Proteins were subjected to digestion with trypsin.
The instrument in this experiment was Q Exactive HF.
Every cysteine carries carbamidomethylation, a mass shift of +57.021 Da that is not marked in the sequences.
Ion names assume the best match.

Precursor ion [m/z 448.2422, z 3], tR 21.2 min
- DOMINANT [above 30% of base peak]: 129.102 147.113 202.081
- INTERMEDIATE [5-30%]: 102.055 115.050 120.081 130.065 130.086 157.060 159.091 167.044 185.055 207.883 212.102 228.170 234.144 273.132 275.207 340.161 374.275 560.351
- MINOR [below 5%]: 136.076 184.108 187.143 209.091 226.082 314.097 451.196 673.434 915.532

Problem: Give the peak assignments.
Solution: 147.11 (y1 +K), 275.21 (y2 +K), 374.28 (y3 +V), 560.35 (y4 +W), 673.43 (y5 +L), 915.53 (y7 +NQ), 202.08 (b2 +SN), 129.10 (y1-H2O), 130.09 (y1-NH3), 185.06 (b2-NH3), 314.10 (b3-NH3), 340.16 (internal-PNQ), 102.06 (immonium E), 159.09 (immonium W)

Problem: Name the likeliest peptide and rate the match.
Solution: SNEPNQLWVKK
Assignment confidence: confident